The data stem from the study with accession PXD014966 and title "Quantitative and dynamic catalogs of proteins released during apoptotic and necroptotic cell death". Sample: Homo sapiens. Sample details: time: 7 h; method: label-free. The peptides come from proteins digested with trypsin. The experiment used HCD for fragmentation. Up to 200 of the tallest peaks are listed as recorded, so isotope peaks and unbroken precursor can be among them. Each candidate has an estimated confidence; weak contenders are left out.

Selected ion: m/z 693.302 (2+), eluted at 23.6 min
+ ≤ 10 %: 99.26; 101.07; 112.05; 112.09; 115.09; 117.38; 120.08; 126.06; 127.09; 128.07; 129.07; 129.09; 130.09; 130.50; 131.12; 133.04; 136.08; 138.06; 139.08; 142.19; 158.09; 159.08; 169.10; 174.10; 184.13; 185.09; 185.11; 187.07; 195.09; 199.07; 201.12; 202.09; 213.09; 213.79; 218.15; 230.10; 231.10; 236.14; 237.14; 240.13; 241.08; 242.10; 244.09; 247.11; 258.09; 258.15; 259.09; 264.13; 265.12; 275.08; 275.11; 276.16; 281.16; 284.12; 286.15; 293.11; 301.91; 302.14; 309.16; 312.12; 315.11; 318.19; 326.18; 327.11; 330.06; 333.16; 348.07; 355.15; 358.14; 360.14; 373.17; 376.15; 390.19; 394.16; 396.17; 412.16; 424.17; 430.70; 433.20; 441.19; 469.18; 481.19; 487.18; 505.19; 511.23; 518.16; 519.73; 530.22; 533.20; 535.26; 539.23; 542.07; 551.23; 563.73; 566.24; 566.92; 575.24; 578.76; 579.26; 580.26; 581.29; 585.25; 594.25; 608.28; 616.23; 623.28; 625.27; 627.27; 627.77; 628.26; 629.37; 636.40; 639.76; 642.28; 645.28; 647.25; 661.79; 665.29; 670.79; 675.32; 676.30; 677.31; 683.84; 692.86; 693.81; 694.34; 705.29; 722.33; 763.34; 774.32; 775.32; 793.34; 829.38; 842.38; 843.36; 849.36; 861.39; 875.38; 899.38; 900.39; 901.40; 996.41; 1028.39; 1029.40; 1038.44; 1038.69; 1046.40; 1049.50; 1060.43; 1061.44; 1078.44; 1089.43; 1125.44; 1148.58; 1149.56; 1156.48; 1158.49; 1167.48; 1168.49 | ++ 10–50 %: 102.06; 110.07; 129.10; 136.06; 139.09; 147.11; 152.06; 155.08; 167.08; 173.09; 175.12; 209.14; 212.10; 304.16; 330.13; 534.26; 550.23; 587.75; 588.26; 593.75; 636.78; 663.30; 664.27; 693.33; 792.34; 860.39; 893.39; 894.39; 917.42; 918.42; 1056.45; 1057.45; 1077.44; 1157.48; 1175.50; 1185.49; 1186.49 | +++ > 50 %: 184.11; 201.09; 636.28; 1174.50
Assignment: [Carbamidomethyl]-GPPC[Carbamidomethyl]GPVNC[Carbamidomethyl]NEK (confidence 75%)
Ions assigned: imm. E 102.06; GP-CO internal 127.09; y1-H2O 129.10; y1-NH3 130.09; imm. C(cam) 133.04; y1 147.11; GP internal 155.08; a2 184.11; a2 13C 185.11; b2 212.10; PC[Carbamidomethyl]-CO internal 230.10; NE internal 244.09; PC[Carbamidomethyl] internal 258.09; y2-H2O 258.15; y2 276.16; a3 281.16; b3 309.16; PC[Carbamidomethyl]G internal 315.11; PPC[Carbamidomethyl] internal 355.15; y3-NH3 373.17; PPC[Carbamidomethyl]G internal 412.16; y7²⁺ 430.70; a4 441.19; b4 469.18; PC[Carbamidomethyl]GPV internal 511.23; NC[Carbamidomethyl]NE internal 518.16; y9-H2O²⁺ 530.22; y4-NH3 533.20; y9²⁺ 539.23; y4 550.23; y4 13C 551.23; PVNC[Carbamidomethyl]N internal 585.25; y10²⁺ 587.75; y10²⁺ 13C 588.26; PC[Carbamidomethyl]GPVN internal 625.27; y11-H2O²⁺ 627.27; y11-NH3²⁺ 627.77; y11-NH3²⁺ 13C 628.26; y11²⁺ 636.28; y11²⁺ 13C 636.78; y5-NH3 647.25; y5 664.27; a7 694.34; b7 722.33; y6 763.34; y7-H2O 842.38; y7-NH3 843.36; y7 860.39; y8-NH3 900.39; y8-NH3 13C 901.40; y8 917.42; y8 13C 918.42; b9 996.41; y9-NH3 1060.43; y9-NH3 13C 1061.44; y9 1077.44; y9 13C 1078.44; y10-H2O 1156.48; y10-NH3 1157.48; y10-NH3 13C 1158.49; y10 1174.50; y10 13C 1175.50